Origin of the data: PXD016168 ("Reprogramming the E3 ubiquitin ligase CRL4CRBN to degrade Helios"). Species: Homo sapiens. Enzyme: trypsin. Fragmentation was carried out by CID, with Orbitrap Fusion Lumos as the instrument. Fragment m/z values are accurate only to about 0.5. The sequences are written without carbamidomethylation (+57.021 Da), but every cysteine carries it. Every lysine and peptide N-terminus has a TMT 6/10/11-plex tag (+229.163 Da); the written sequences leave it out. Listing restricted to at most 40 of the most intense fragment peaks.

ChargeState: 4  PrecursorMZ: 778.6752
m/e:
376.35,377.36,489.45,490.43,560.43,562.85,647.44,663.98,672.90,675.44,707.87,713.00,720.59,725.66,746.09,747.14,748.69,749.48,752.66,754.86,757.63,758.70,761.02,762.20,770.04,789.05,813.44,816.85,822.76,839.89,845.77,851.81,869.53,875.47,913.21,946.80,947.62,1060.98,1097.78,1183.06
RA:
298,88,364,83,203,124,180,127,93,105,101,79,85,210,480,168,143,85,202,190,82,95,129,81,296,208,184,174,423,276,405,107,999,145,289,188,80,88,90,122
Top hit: EASVHIQLEGRPSILEMDETSALK
ID confidence: strong, 90%
Alternative assignments: nothing close
Mods: only the fixed ones
Molecular formula: C129[13C]8H229N33[15N]2O44S
Calculated mass: 3110.6687 Da
Precursor error: +0.9 ppm
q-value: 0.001
Taxon: Homo sapiens
Measured neutral mass: 3110.672 Da
Order taken from the database: E1-R11, P12-M17
Fragment assignments: 746.09 (b(18)^3) | 822.76 (b(20)^3) | 489.45 (y(2)) | 376.35 (y(1)) | 725.66 (b(11)^2) | 789.05 (b(19)^3) | 560.43 (y(3)) | 647.44 (y(4) or b(10)^2) | 875.47 (b(22)^3) | 748.69 (y(5)) | 851.81 (b(21)^3) | 1060.98 (b(17)^2) | 490.43 (y(2) isotope)